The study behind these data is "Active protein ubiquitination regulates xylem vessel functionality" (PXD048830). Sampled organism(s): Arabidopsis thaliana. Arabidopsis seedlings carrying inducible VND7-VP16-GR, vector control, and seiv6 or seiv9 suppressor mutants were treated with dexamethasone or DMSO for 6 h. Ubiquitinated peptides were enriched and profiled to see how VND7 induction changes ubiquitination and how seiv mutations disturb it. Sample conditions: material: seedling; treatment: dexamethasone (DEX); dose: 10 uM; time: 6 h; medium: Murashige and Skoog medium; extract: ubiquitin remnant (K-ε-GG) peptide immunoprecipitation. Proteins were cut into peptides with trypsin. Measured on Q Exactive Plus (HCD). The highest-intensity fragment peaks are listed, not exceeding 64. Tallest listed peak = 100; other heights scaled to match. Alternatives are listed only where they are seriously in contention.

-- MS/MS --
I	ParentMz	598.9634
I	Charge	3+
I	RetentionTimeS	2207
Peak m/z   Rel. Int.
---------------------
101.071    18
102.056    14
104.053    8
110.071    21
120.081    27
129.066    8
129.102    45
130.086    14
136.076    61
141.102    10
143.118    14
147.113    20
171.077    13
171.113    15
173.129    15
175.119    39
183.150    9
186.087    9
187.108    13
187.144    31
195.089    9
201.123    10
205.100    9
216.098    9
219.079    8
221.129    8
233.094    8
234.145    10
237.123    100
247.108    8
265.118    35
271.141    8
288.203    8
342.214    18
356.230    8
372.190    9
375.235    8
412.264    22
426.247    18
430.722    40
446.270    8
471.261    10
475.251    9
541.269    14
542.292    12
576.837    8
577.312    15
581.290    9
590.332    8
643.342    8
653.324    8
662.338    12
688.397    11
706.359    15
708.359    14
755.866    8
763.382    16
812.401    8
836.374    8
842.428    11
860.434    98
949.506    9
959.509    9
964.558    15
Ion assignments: 102.06 E immonium, 129.10 y1-H2O, 130.09 y1-NH3, 136.08 Y immonium, 147.11 y1, 173.13 internal LS-CO, 201.12 internal LS, 234.15 y2, 237.12 a2, 247.11 b2-H2O, 265.12 b2, 342.21 internal K(+114.04)V, 372.19 internal EK(+114.04), 430.72 y8^2, 542.29 internal AEK(+114.04)V, 662.34 y6, 763.38 y7, 836.37 b6, 842.43 y8-H2O, 860.43 y8, 959.51 y9
Best hit: TYEAEK(+114.04)VPTGEELSK (0.99)
Mods: a diglycine remnant of ubiquitin on K6
Error: +0.0 ppm
Observed mass: 1793.868 Da
Stretches of unproven order: T1-Y2, E3-K6, G10-L13